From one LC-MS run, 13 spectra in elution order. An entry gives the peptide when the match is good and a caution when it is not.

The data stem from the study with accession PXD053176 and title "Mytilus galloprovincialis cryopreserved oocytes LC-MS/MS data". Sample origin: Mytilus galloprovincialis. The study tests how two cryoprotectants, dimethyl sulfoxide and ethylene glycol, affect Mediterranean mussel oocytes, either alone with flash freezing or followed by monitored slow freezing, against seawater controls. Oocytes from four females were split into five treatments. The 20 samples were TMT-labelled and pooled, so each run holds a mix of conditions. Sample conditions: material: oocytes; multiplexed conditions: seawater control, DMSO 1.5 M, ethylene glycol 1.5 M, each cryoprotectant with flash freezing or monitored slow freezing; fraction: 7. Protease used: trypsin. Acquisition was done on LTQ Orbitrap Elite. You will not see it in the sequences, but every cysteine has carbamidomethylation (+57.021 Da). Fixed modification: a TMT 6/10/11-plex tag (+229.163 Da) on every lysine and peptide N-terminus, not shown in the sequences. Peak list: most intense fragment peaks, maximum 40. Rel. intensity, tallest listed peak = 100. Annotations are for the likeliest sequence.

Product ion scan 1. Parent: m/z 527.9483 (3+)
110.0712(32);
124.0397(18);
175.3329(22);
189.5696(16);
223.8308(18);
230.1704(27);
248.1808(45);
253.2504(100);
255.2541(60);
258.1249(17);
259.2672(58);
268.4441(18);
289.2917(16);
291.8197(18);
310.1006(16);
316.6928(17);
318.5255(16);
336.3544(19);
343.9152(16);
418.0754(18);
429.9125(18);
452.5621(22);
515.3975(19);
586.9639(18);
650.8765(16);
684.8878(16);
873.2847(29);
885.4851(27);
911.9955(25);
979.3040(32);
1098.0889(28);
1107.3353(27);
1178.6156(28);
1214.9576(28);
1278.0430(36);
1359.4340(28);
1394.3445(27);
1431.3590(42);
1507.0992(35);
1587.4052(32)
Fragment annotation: no assignments
Rank 1: no peptide assigned

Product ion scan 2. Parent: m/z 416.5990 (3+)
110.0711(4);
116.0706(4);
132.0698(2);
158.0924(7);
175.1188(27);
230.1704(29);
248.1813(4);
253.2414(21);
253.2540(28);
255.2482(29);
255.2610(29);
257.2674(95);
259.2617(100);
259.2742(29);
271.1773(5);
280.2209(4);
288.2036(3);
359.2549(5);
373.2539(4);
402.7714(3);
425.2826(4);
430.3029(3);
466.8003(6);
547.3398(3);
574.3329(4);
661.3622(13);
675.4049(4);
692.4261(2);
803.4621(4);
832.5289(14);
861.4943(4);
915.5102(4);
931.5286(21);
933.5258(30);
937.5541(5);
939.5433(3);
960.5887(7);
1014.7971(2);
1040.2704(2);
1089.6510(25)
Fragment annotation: y1 at 175.12, y2 at 288.20, y5 at 574.33, y6 at 661.36, b3^2 at 373.25, b4 at 832.53, b5 at 960.59, y1-NH3 at 158.09, y2-NH3 at 271.18, tag ion at 230.17
Rank 1: KSASQIR
P(correct): 90%
Close rivals: none found

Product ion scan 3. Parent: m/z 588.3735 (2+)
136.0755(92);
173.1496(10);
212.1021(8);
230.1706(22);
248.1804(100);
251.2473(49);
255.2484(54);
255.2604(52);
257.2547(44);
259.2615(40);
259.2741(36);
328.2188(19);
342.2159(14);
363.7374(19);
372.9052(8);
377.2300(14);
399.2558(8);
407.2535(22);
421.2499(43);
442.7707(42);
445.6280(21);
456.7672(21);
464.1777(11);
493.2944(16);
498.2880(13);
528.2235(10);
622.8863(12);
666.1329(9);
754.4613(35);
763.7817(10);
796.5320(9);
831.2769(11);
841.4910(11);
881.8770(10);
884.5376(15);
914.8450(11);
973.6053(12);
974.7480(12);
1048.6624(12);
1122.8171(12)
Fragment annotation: no assignments
Rank 1: unknown

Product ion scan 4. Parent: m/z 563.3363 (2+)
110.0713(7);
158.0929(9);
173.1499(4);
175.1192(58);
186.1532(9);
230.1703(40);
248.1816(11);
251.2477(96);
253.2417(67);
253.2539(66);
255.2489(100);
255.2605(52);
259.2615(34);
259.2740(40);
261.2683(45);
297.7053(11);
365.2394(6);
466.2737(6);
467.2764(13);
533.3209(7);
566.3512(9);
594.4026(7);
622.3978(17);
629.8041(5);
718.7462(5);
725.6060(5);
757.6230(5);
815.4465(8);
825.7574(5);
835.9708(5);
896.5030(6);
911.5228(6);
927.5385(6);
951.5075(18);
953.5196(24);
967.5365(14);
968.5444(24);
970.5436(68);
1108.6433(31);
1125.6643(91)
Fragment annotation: no assignments
Rank 1: unidentified

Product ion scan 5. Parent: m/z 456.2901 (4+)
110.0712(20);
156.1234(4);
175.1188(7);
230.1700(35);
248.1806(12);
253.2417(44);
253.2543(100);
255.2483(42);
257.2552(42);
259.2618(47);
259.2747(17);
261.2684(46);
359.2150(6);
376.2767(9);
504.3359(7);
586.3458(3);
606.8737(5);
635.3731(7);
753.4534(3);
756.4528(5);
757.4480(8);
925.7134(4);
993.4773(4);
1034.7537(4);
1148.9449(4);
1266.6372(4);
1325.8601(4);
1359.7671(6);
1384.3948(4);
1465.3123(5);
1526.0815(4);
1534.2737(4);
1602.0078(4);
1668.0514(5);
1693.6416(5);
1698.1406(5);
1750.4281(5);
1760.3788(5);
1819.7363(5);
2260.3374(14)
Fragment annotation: no assignments
Rank 1: no peptide assigned

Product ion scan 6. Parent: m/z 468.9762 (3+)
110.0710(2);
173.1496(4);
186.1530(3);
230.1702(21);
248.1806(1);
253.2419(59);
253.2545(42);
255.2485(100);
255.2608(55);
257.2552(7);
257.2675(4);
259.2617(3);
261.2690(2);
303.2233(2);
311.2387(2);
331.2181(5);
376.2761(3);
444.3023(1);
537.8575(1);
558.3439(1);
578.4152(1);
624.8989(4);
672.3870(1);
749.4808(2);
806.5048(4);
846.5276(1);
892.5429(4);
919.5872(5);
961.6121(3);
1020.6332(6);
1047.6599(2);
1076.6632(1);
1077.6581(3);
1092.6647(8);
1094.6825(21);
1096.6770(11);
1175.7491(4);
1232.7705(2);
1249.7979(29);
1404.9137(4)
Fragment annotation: y1 at 376.28, y5 at 961.61, y6^2 at 537.86, b1 at 331.22, b2 at 444.30, b4 at 558.34, b5 at 672.39, a1 at 303.22, precursor at 1404.91, tag ion at 230.17
Rank 1: TLGGNKK
P(correct): 85%
Close rivals: none found

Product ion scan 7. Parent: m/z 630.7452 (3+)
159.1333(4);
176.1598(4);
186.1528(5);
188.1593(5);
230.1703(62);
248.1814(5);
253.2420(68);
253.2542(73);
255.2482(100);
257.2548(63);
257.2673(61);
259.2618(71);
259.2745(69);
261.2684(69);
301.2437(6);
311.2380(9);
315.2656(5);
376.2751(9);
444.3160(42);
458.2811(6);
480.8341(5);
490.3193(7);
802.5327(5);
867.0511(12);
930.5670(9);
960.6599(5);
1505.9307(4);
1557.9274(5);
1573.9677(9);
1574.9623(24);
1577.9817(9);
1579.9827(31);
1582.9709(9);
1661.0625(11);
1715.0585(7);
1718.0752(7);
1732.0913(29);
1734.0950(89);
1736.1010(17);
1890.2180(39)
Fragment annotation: y1 at 376.28, y2 at 490.32, y4 at 960.66, y4^2 at 480.83, b2 at 458.28, b4 at 930.57, a1 at 301.24, precursor at 1890.22, tag ion at 230.17
Rank 1: VEKDKLNK
P(correct): 70%
Close rivals: none found

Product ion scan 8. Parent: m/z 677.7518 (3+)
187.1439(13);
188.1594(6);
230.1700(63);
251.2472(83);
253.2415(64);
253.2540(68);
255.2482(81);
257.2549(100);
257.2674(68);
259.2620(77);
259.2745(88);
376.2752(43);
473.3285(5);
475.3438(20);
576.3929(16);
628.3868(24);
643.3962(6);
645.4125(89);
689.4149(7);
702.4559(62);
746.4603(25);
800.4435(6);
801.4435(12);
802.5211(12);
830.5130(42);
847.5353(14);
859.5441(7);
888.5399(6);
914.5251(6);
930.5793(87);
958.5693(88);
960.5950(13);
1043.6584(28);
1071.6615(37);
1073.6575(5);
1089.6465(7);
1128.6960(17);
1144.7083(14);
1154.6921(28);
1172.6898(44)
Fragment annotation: y1 at 376.28, y2 at 475.34, y4 at 746.46, y5 at 847.54, y6 at 960.60, b2 at 702.46, b6 at 1071.66, b8^2 at 643.40, y9-NH3^2 at 628.39, a6 at 1043.66, tag ion at 230.17
Rank 1: KDGNVVITDRVK
P(correct): 45%
Close rivals: none found

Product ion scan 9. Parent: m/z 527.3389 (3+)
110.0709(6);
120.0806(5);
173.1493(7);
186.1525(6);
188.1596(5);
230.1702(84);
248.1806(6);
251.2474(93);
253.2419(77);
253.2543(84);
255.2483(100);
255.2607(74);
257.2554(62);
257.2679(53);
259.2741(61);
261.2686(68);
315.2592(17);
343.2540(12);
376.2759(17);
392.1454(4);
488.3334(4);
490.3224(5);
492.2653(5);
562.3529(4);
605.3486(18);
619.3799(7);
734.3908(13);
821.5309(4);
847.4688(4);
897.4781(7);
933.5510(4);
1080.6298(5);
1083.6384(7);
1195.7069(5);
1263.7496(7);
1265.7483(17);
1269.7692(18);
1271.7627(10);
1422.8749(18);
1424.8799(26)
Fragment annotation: y1 at 376.28, y4^2 at 488.33, y6^2 at 619.38, b1 at 343.25, b2 at 490.32, b3 at 605.35, b4 at 734.39, b5 at 847.47, a1 at 315.26, Imm-F at 120.08, tag ion at 230.17
Rank 1: IFDELKK
P(correct): 90%
Close rivals: none found

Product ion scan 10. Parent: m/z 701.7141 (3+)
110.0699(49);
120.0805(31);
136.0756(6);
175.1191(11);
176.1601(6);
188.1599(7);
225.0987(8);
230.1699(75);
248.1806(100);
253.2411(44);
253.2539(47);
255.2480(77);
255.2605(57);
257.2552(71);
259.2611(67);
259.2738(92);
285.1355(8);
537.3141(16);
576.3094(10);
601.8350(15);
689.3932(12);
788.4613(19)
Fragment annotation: no assignments
Rank 1: none found

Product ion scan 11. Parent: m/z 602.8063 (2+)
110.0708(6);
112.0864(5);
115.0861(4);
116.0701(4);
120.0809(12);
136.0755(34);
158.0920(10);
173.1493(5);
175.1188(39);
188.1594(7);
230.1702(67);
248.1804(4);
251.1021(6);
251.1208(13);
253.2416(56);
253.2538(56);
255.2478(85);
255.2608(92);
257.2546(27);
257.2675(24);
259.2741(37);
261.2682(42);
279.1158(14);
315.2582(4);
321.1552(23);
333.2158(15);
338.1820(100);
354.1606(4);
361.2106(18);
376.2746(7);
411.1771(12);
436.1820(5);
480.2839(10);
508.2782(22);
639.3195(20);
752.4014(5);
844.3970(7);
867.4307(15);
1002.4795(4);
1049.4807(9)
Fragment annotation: y1 at 175.12, y2 at 338.18, y6 at 844.40, b1 at 361.21, b2 at 508.28, b3 at 639.32, b4 at 752.40, b5 at 867.43, y1-NH3 at 158.09, y2-NH3 at 321.16, y3-NH3 at 436.18, a1 at 333.22, a2 at 480.28, Imm-R-NH3 at 112.09, Imm-F at 120.08, Imm-Y at 136.08, tag ion at 230.17
Rank 1: MFMLDYR
P(correct): 90%
Close rivals: none found

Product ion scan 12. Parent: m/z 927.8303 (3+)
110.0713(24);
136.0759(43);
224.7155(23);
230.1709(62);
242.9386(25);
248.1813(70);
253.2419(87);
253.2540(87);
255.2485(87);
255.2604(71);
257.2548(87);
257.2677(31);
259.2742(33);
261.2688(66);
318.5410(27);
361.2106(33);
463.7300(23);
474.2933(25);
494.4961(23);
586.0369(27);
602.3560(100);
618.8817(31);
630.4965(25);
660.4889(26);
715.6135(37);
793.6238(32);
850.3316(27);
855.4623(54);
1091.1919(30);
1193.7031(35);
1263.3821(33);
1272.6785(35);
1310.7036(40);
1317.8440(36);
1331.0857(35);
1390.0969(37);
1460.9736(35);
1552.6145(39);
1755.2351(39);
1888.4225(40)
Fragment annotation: y8 at 855.46, y13 at 1310.70, b1 at 361.21, b2 at 474.29, b3 at 602.36, Imm-Y at 136.08, tag ion at 230.17
Rank 1: MIQPGGSPLYTPPGSITPVQTPTGR
P(correct): 60%
Close rivals: none found

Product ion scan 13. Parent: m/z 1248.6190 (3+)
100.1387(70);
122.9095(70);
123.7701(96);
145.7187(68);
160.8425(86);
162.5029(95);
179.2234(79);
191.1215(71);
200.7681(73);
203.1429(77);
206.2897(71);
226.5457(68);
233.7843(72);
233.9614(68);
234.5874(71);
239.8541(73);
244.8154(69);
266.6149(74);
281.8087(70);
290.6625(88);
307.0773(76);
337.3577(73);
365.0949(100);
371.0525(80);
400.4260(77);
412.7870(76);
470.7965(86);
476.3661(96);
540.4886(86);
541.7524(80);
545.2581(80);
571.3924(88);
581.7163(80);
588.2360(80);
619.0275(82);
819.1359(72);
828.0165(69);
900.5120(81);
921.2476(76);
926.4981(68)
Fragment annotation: no assignments
Rank 1: no reliable match